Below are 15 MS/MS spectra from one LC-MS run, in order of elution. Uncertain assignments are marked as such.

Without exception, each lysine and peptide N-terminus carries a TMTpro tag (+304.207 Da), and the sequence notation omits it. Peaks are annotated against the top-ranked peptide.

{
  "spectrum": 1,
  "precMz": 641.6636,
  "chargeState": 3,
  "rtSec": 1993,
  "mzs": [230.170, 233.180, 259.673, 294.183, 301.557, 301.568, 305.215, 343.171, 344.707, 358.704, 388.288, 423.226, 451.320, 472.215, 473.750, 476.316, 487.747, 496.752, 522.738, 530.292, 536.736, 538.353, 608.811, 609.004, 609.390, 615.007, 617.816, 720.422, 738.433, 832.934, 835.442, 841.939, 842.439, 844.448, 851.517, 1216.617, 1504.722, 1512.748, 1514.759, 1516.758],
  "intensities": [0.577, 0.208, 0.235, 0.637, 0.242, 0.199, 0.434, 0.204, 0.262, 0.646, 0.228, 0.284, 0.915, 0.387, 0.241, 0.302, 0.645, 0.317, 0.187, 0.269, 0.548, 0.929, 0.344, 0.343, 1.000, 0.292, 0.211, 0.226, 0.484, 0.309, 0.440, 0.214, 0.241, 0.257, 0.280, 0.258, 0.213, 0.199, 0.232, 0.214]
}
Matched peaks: 451.32 [y1 +K], 538.35 [y2 +S], 609.39 [y3 +A], 738.43 [y4 +E], 851.52 [y5 +L], 259.67 [b2++ +GR], 343.17 [b3++ +S(+79.97)], 472.22 [b5++ +EE], 536.74 [b6++ +E], 720.42 [y4-H2O], 294.18 [b3-H3PO4++], 358.70 [b4-H3PO4++], 423.23 [b5-H3PO4++], 487.75 [b6-H3PO4++], 1216.62 [b8-H3PO4], 608.81 [b8-H3PO4++], 609.00 [prec-H3PO4+++], 305.22 [tag ion]
Call: GRS(+79.97)EEELEASK, 99%
Mods: phosphorylation on S3
Bonds covered: 8 of 10

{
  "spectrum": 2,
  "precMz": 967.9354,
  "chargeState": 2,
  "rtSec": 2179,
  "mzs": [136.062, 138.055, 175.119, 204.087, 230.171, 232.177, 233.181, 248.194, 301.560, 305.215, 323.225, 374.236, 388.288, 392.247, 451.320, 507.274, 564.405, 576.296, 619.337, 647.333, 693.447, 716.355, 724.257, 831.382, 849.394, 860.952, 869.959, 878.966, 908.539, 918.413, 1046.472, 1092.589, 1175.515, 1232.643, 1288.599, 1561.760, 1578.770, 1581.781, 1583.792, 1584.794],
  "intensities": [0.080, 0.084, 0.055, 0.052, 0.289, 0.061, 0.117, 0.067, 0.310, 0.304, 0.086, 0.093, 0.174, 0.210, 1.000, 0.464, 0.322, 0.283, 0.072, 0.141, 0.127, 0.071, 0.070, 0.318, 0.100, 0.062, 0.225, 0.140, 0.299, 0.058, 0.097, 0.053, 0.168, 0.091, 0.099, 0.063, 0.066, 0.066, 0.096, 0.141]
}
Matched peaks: 451.32 [y1 +K], 564.41 [y2 +I], 693.45 [y3 +E], 908.54 [y5 +SQ], 392.25 [b1 +S], 507.27 [b2 +D], 1092.59 [y7-H3PO4], 576.30 [b3-H3PO4], 647.33 [b4-H3PO4], 305.22 [tag ion]
Call: SDS(+79.97)AS(+79.97)DSQEIK, 70%; SDS(+79.97)ASDS(+79.97)QEIK, 30%

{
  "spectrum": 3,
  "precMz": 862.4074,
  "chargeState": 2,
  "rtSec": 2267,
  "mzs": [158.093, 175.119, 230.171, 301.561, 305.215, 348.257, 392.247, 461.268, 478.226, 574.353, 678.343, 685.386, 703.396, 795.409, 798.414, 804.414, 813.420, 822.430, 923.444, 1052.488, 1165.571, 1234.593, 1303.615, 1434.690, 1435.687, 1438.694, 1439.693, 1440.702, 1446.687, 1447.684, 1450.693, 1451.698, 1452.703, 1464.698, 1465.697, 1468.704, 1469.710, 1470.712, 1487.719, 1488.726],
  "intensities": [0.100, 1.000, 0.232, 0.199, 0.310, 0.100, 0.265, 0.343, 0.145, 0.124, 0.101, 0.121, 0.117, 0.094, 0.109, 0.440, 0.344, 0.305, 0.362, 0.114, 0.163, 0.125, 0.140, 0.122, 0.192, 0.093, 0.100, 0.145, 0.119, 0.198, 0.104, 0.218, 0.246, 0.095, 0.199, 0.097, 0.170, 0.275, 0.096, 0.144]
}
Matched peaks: 175.12 [y1 +R], 478.23 [y4 +STD], 678.34 [y6 +SL], 923.44 [y9 +TGS], 1052.49 [y10 +E], 1165.57 [y11 +L], 392.25 [b1 +S], 158.09 [y1-NH3], 1234.59 [y12-H3PO4], 461.27 [b2-H3PO4], 574.35 [b3-H3PO4], 703.40 [b4-H3PO4], 813.42 [prec-H3PO4++], 305.22 [tag ion]
Call: SS(+79.97)LETGSSLSTDR, 99%
Mods: phosphorylation on S2
Bonds covered: 7 of 12

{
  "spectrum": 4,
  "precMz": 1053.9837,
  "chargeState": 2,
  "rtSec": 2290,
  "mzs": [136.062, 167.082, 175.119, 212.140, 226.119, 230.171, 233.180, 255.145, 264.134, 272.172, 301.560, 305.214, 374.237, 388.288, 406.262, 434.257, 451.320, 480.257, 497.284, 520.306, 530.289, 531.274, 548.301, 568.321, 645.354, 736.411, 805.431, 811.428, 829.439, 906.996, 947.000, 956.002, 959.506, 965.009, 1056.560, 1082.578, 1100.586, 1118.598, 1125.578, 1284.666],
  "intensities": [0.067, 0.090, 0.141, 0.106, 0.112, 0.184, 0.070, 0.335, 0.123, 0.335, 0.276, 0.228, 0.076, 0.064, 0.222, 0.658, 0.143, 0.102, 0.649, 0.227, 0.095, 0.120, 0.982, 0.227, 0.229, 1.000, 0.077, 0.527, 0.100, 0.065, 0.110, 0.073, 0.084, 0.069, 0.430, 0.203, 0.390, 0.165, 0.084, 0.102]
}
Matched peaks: 175.12 [y1 +R], 272.17 [y2 +P], 497.28 [y4 +PQ], 568.32 [y5 +A], 736.41 [y7 +PA], 434.26 [b1 +E], 548.30 [b2 +N], 645.35 [b3 +P], 255.15 [y2-NH3], 480.26 [y4-NH3], 805.43 [y8-H3PO4], 1100.59 [y11-H3PO4], 530.29 [b2-H2O], 531.27 [b2-NH3], 811.43 [b5-H3PO4], 406.26 [a1], 520.31 [a2], 226.12 [internal PQ], 305.21 [tag ion]
Call: ENPPS(+79.97)PPTS(+79.97)PAAPQPR, 95%
Mods: phosphorylation on S5 and phosphorylation on S9
Bonds covered: 8 of 15

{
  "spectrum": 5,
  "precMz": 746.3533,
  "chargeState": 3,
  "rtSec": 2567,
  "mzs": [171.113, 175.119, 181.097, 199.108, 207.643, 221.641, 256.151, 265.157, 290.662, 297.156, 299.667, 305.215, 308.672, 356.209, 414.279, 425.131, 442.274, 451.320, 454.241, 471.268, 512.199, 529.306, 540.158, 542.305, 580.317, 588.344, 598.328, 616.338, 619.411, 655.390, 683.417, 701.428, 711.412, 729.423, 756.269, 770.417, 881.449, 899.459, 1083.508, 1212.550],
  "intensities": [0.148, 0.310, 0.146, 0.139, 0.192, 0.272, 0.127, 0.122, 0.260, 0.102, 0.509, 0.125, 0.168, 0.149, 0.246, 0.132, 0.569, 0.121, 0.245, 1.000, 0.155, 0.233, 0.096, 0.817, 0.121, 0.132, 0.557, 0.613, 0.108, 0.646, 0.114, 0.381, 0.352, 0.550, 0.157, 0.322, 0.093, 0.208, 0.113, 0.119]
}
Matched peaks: 175.12 [y1 +R], 471.27 [y4 +PAQ], 542.31 [y5 +A], 655.39 [y6 +I], 770.42 [y7 +D], 899.46 [y8 +E], 442.27 [b1 +H], 221.64 [b1++], 529.31 [b2 +S], 265.16 [b2++], 616.34 [b3 +S], 308.67 [b3++], 729.42 [b4 +L], 454.24 [y4-NH3], 881.45 [y8-H2O], 1083.51 [y10-H3PO4], 1212.55 [y11-H3PO4], 256.15 [b2-H2O++], 598.33 [b3-H2O], 299.67 [b3-H2O++], 711.41 [b4-H2O], 356.21 [b4-H2O++], 414.28 [a1], 588.34 [a3], 701.43 [a4], 171.11 [internal PT-CO], 181.10 [internal PT-H2O], 199.11 [internal PT], 297.16 [internal PAQ], 305.22 [tag ion]
Call: HSSLPTES(+79.97)DEDIAPAQR, 90%; HSSLPT(+79.97)ESDEDIAPAQR, 5%
Mods: phosphorylation on S8
Bonds covered: 10 of 16

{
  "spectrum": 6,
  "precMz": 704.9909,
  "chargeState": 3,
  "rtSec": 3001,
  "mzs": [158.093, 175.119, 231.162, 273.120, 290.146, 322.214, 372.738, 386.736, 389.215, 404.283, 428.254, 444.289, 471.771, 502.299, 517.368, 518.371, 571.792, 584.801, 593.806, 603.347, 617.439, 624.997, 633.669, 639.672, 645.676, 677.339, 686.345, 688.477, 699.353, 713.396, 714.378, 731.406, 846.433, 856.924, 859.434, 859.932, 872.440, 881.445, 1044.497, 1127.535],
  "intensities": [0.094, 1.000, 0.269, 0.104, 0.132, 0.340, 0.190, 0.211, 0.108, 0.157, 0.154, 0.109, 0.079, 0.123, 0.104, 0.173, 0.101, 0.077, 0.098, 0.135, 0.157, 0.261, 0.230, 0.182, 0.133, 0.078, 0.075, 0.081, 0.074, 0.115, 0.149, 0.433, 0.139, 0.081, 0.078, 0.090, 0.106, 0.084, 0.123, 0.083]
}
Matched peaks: 175.12 [y1 +R], 290.15 [y2 +D], 389.22 [y3 +V], 502.30 [y4 +L], 603.35 [y5 +T], 731.41 [y6 +Q], 846.43 [y7 +D], 231.16 [b1++ +R], 158.09 [y1-NH3], 273.12 [y2-NH3], 714.38 [y6-NH3], 1044.50 [y9-H3PO4], 322.21 [b3-H3PO4++], 386.74 [b4-H3PO4++]
Call: RIS(+79.97)ETS(+79.97)EDQTLVDR, 90%; RIS(+79.97)ET(+79.97)SEDQTLVDR, 10%
Mods: phosphorylation on S3 and phosphorylation on S6
Bonds covered: 8 of 13

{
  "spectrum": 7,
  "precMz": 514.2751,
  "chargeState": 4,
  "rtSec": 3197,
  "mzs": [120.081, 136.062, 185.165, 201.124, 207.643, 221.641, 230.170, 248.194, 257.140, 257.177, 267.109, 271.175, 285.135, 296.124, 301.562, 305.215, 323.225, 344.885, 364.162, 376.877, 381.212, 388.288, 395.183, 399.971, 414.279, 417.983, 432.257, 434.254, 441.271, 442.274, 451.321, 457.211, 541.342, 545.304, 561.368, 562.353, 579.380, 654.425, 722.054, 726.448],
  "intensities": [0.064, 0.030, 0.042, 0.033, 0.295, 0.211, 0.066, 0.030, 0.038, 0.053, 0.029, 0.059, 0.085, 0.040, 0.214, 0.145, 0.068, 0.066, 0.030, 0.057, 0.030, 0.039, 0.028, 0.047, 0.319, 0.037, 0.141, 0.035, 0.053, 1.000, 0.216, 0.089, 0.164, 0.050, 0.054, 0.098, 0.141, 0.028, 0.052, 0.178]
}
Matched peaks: 451.32 [y1 +K], 579.38 [y2 +Q], 726.45 [y3 +F], 432.26 [y4++ +H], 545.30 [y6++ +PE], 442.27 [b1 +H], 221.64 [b1++], 541.34 [b2 +V], 271.18 [b2++], 654.43 [b3 +L], 561.37 [y2-H2O], 562.35 [y2-NH3], 434.25 [b6-H3PO4++], 414.28 [a1], 201.12 [internal LS], 257.14 [internal HF-CO], 267.11 [internal EH], 285.14 [internal HF], 364.16 [internal PEH], 120.08 [imm F], 305.22 [tag ion]
Call: HVLSGS(+79.97)PEHFQK, 75%; HVLS(+79.97)GSPEHFQK, 20%

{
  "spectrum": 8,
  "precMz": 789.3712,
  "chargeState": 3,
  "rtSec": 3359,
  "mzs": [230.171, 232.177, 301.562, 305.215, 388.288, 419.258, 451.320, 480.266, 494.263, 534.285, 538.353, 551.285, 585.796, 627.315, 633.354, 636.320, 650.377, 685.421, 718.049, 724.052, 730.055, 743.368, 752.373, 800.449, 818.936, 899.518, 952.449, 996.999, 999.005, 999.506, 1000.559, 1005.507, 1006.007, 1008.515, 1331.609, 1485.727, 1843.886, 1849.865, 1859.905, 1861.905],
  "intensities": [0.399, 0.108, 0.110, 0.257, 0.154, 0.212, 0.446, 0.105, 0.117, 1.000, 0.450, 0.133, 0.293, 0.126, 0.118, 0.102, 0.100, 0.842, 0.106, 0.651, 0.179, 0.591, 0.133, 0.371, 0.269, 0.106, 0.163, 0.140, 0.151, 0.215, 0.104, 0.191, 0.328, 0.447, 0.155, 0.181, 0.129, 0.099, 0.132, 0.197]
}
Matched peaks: 451.32 [y1 +K], 538.35 [y2 +S], 685.42 [y3 +F], 800.45 [y4 +D], 899.52 [y5 +V], 1000.56 [y6 +T], 419.26 [b1 +N], 534.29 [b2 +D], 633.35 [b3 +V], 1849.87 [y13-H3PO4], 494.26 [b6-H3PO4++], 551.29 [b7-H3PO4++], 305.22 [tag ion]
Call: NDVS(+79.97)RENS(+79.97)TVDFSK, 90%; NDVS(+79.97)RENST(+79.97)VDFSK, 5%
Mods: phosphorylation on S4 and phosphorylation on S8
Bonds covered: 9 of 13

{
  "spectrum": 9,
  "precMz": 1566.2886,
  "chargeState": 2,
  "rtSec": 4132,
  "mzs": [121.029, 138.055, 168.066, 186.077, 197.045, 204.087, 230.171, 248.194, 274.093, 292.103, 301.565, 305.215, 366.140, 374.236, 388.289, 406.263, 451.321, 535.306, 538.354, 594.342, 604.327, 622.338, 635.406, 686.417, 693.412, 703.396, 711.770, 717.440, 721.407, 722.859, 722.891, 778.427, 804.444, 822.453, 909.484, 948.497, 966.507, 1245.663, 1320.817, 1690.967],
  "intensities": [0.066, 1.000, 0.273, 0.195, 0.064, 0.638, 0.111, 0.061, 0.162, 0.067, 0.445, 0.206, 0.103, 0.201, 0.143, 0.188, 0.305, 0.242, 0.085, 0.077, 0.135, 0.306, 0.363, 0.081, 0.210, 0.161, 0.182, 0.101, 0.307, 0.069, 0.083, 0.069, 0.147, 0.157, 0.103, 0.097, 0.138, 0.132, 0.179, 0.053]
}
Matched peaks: 451.32 [y1 +K], 538.35 [y2 +S], 635.41 [y3 +P], 406.26 [b1 +T], 535.31 [b2 +E], 622.34 [b3 +S], 721.41 [b4 +V], 822.45 [b5 +T], 909.48 [b6 +S], 966.51 [b7 +G], 1320.82 [y7-H3PO4], 1690.97 [y11-H3PO4], 604.33 [b3-H2O], 703.40 [b4-H2O], 804.44 [b5-H2O], 948.50 [b7-H2O], 1245.66 [b10-H3PO4], 594.34 [a3], 693.41 [a4], 305.22 [tag ion]
Call: TESVTSGPLS(+79.97)PEGSPSKS(+79.97)PSK, 80%; TESVTSGPLS(+79.97)PEGSPS(+79.97)KSPSK, 10%

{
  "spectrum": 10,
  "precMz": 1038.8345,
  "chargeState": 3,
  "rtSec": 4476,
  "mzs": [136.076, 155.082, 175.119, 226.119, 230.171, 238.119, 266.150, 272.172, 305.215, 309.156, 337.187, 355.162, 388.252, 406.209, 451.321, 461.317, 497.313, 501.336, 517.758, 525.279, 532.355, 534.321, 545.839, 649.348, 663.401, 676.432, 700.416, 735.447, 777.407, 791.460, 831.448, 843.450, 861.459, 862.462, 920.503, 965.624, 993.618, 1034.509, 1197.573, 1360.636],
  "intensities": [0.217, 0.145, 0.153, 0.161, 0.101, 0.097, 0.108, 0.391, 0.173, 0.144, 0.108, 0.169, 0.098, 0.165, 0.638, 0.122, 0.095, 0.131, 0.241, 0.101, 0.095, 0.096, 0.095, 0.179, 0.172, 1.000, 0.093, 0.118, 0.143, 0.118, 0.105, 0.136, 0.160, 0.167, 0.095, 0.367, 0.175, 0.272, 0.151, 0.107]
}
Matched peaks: 451.32 [y1 +K], 676.43 [y3 +PQ], 791.46 [y4 +D], 920.50 [y5 +E], 534.32 [b2 +TQ], 649.35 [b3 +D], 777.41 [b4 +Q], 1034.51 [b6 +QE], 1197.57 [b7 +Y], 1360.64 [b8 +Y], 155.08 [internal PG], 226.12 [internal PQ], 355.16 [internal PGAE], 136.08 [imm Y], 305.22 [tag ion]
Call: TQDQQEYYVTT(+79.97)PGAEVEDPQK, 80%; TQDQQEYYVT(+79.97)TPGAEVEDPQK, 20%

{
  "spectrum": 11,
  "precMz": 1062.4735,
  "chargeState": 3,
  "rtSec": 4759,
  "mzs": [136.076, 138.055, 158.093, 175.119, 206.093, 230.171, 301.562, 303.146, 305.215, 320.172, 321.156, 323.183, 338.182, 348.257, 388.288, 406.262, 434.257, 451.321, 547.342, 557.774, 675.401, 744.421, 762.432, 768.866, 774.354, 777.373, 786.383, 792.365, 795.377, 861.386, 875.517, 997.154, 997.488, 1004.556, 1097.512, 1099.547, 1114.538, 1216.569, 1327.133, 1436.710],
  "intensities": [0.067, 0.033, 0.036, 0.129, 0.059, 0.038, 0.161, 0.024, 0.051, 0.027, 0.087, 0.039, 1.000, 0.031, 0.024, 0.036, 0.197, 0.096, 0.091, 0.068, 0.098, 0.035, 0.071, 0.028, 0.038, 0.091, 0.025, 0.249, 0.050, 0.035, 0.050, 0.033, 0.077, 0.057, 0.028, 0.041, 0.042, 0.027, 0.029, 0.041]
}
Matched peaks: 175.12 [y1 +R], 338.18 [y2 +Y], 792.37 [y7], 434.26 [b1 +E], 547.34 [b2 +I], 675.40 [b3 +Q], 762.43 [b4 +S], 875.52 [b5 +L], 1004.56 [b6 +E], 1436.71 [b10], 158.09 [y1-NH3], 320.17 [y2-H2O], 321.16 [y2-NH3], 774.35 [y7-H2O], 861.39 [y8-H3PO4], 1114.54 [y10-H3PO4], 557.77 [y10-H3PO4++], 744.42 [b4-H2O], 406.26 [a1], 136.08 [imm Y], 305.22 [tag ion]
Call: EIQSLETSEDQLS(+79.97)EPRS(+79.97)PANGDYR, 40%; EIQSLETS(+79.97)EDQLSEPRS(+79.97)PANGDYR, 35%; EIQSLET(+79.97)SEDQLSEPRS(+79.97)PANGDYR, 20%

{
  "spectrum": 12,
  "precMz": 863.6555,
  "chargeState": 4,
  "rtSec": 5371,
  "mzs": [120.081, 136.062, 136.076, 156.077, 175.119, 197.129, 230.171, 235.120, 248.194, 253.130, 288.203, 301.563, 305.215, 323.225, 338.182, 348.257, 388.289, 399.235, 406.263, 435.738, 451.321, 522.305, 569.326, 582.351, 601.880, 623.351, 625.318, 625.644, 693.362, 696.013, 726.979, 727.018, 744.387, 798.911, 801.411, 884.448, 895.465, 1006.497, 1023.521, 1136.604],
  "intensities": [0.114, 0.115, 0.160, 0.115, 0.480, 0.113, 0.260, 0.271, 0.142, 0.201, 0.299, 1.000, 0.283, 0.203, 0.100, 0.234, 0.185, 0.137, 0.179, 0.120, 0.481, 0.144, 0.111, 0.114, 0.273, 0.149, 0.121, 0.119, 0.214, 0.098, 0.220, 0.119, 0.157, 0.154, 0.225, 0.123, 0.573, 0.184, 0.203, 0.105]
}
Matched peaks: 175.12 [y1 +R], 338.18 [y2 +Y], 522.31 [y4 +AL], 623.35 [y5 +T], 895.47 [y8 +GSQ], 1023.52 [y9 +Q], 1136.60 [y10 +L], 406.26 [b1 +T], 569.33 [b2 +Y], 1006.50 [y9-NH3], 801.41 [b4-H3PO4], 136.08 [imm Y], 305.22 [tag ion]
Call: TYYS(+79.97)PVYRS(+79.97)PNHGTVELQGSQTALYR, 60%; TYYS(+79.97)PVYRSPNHGT(+79.97)VELQGSQTALYR, 15%; TYYS(+79.97)PVY(+79.97)RSPNHGTVELQGSQTALYR, 10%; something unlisted, 15%

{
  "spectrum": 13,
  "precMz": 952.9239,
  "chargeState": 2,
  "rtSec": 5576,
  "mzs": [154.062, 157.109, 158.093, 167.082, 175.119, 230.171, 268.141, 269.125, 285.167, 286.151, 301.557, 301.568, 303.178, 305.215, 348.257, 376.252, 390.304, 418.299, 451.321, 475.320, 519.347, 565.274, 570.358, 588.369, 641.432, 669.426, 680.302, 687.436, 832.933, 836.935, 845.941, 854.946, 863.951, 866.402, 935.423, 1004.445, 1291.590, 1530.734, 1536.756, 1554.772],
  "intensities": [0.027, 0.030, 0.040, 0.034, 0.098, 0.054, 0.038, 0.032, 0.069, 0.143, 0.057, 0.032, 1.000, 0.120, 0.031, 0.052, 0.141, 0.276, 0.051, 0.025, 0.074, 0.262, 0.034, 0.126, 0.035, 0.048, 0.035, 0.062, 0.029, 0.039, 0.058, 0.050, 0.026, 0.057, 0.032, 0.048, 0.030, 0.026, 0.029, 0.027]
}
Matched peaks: 175.12 [y1 +R], 303.18 [y2 +Q], 565.27 [y4 +FD], 680.30 [y5 +D], 866.40 [y7 +SV], 418.30 [b1 +L], 519.35 [b2 +T], 157.11 [y1-H2O], 158.09 [y1-NH3], 285.17 [y2-H2O], 286.15 [y2-NH3], 935.42 [y8-H3PO4], 588.37 [b3-H3PO4], 687.44 [b4-H3PO4], 390.30 [a1], 305.22 [tag ion]
Call: LTS(+79.97)VSS(+79.97)SVDFDQR, 75%; LTS(+79.97)VS(+79.97)SSVDFDQR, 15%; LTSVS(+79.97)S(+79.97)SVDFDQR, 5%

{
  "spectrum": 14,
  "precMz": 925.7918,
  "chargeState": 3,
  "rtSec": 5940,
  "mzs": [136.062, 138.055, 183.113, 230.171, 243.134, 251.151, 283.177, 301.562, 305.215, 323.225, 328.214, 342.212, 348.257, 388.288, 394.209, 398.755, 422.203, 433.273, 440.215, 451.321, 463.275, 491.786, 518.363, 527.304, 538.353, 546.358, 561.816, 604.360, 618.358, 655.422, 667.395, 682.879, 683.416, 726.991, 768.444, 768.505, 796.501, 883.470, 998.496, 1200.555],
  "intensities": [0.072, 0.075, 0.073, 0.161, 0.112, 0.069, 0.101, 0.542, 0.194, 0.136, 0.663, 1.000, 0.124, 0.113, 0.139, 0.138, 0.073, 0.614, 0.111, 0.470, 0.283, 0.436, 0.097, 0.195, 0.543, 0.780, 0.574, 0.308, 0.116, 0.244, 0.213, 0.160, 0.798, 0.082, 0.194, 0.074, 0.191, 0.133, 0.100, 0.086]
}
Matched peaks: 451.32 [y1 +K], 538.35 [y2 +S], 667.40 [y3 +E], 768.44 [y4 +T], 883.47 [y5 +D], 998.50 [y6 +D], 1200.56 [y8 +SD], 433.27 [b1 +Q], 546.36 [b2 +L], 683.42 [b3 +H], 342.21 [b3++], 796.50 [b4 +I], 398.76 [b4++], 463.28 [b5++ +E], 491.79 [b6++ +G], 527.30 [b7++ +A], 561.82 [b8-H3PO4++], 618.36 [b9-H3PO4++], 682.88 [b10-H3PO4++], 518.36 [a2], 655.42 [a3], 768.51 [a4], 243.13 [internal IE], 251.15 [internal LH], 305.22 [tag ion]
Call: QLHIEGAS(+79.97)LELSDDDTESK, 99%
Mods: phosphorylation on S8
Bonds covered: 14 of 18

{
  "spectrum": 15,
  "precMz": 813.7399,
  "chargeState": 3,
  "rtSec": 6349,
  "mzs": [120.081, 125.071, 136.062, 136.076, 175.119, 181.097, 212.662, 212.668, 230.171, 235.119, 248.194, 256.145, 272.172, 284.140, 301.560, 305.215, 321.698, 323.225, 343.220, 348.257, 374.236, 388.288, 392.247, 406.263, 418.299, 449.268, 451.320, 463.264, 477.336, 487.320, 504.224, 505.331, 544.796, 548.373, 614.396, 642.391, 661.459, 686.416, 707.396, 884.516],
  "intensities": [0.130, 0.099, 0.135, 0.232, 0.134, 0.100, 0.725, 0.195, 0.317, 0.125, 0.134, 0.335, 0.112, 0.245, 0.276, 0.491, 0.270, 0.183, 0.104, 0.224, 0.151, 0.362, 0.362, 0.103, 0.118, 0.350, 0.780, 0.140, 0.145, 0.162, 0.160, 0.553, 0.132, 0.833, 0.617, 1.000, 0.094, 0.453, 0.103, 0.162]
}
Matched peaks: 451.32 [y1 +K], 548.37 [y2 +P], 392.25 [b1 +S], 505.33 [b2 +L], 642.39 [b3 +H], 321.70 [b3++], 463.26 [b5++ +PW], 544.80 [b6++ +Y], 487.32 [b2-H2O], 477.34 [a2], 614.40 [a3], 235.12 [internal HP], 256.15 [internal PW-CO], 284.14 [internal PW], 504.22 [internal PWYG], 136.08 [imm Y], 305.22 [tag ion]
Call: SLHPWYGIT(+79.97)PTSS(+79.97)PK, 45%; SLHPWYGITPTS(+79.97)S(+79.97)PK, 15%; SLHPWYGIT(+79.97)PTS(+79.97)SPK, 10%; SLHPWYGITPT(+79.97)SS(+79.97)PK, 10%; something unlisted, 20%

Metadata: In terms of species, the sample is from Mus musculus. Sample conditions: material: brain. Proteins were subjected to digestion with trypsin. Peptides were fragmented with HCD and the spectra were recorded on Q Exactive HF.